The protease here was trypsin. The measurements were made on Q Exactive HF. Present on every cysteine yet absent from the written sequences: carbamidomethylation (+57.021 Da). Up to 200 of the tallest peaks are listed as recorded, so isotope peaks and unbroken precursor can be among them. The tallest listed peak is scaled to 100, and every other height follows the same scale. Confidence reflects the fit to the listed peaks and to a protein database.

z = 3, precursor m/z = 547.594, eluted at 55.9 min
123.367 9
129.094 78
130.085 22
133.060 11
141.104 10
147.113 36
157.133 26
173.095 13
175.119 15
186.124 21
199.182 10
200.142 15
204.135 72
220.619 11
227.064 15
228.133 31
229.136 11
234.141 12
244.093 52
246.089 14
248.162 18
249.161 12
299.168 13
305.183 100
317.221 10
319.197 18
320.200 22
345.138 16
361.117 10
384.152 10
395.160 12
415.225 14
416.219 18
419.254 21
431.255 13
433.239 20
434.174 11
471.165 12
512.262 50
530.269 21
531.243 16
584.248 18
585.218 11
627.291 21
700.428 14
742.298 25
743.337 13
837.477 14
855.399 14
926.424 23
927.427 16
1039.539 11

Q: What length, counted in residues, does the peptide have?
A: Its length is 14 residues.

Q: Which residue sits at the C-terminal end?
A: It is arginine (R).

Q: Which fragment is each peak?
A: 175.119 y1 +R | 512.262 y4 +HAE | 627.291 y5 +D | 742.298 y6 +D | 855.399 y7 +I | 926.424 y8 +A | 244.093 b2 +QD | 227.064 b2-NH3 | 471.165 b4-H2O | 584.248 b5-H2O | 361.117 DMN internal | 927.427 y8 13C

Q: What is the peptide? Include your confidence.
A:
  QDMNIIAIDDHAER [confident, 99%]

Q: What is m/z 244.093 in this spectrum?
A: The identity of the m/z 244.093 peak is b2: the first 2 residues (QD), charge 1+.

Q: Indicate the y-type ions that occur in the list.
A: y1, y4, y5, y6, y7 and y8.

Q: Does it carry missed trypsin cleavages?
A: None were missed.